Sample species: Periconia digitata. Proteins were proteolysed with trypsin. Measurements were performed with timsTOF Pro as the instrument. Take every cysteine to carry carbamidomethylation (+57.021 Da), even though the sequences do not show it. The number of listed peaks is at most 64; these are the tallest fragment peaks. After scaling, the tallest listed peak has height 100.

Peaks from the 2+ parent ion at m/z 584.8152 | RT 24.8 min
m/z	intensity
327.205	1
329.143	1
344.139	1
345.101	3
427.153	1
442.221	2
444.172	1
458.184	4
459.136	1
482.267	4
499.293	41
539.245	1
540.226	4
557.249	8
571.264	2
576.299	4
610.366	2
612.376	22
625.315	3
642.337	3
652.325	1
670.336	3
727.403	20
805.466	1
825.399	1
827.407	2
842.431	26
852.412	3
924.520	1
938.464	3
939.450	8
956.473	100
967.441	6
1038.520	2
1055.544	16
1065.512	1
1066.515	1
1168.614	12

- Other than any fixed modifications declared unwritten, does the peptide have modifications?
  Modifications to report: none.

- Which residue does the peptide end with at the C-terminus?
  R = arginine.

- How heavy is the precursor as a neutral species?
  It comes to 1167.616 Da, via (m/z − 1.00728) × 2.

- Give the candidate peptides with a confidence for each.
  LVNDDIPNIR - 99%

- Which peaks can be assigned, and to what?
  m/z 499.293: y4
m/z 612.376: y5 +I
m/z 727.403: y6 +D
m/z 842.431: y7 +D
m/z 956.473: y8 +N
m/z 1055.544: y9 +V
m/z 327.205: b3 +LVN
m/z 442.221: b4 +D
m/z 557.249: b5 +D
m/z 670.336: b6 +I
m/z 482.267: y4-NH3
m/z 825.399: y7-NH3
m/z 938.464: y8-H2O
m/z 939.450: y8-NH3
m/z 1038.520: y9-NH3
m/z 539.245: b5-H2O
m/z 540.226: b5-NH3
m/z 652.325: b6-H2O
m/z 642.337: a6
m/z 576.299: precursor-NH3 2+
m/z 329.143: internal VND
m/z 345.101: internal NDD
m/z 444.172: internal VNDD
m/z 458.184: internal NDDI

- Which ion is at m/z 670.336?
  The m/z 670.336 peak is b6, meaning the first 6 residues (LVNDDI), charge 1+.

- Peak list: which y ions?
  y4, y5, y6, y7, y8 and y9.